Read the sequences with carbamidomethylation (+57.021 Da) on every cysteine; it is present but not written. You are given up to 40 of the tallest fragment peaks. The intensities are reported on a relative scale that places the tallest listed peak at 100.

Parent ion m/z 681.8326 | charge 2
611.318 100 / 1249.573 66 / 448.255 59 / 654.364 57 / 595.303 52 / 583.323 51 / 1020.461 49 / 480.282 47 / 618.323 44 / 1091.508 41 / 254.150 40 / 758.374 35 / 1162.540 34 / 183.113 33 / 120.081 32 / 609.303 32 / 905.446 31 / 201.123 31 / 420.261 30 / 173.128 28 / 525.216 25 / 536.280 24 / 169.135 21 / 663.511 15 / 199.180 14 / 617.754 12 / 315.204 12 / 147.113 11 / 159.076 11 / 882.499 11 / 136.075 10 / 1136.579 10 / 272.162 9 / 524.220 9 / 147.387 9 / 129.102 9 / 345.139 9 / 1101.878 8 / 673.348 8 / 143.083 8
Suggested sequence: ISAADFYN[Deamidated]GYIK (prob. 0.99)
Elemental formula: C64H91N13O20
Theoretical neutral mass: 1361.6503 Da
Mass error: +0.2 ppm
Explained intensity: 51%
Bonds covered: 9 of 11
Source protein: Methionyl-tRNA formyltransferase, mitochondrial (LOC113500919, A0A7E5WAJ9)
Position in protein: 320-331
Order not shown by the fragments: G9-I11
Assignments:
147.113 y1
480.282 y4
595.303 y5
758.374 y6
905.446 y7
1020.461 y8
1091.508 y9
1162.540 y10
1249.573 y11
201.123 b2
272.162 b3
129.102 y1-H2O
183.113 b2-H2O
254.150 b3-H2O
173.128 a2
143.083 internal-AA
159.076 internal-SA
345.139 internal-SAAD
120.081 immonium F
136.075 immonium Y

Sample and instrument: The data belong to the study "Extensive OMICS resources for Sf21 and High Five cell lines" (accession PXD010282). Species listed for the study: Spodoptera frugiperda and Trichoplusia ni. Sample conditions: strain: High Five; material: cells; extract: tryptic peptides, high pH reversed-phase prefractionated; method: MaxQuant Andromeda peak list, HCD FTMS. The protein sample was treated with trypsin for digestion. These are deconvoluted peaks, so an ion of higher charge, the precursor included, can appear at its 1+ m/z.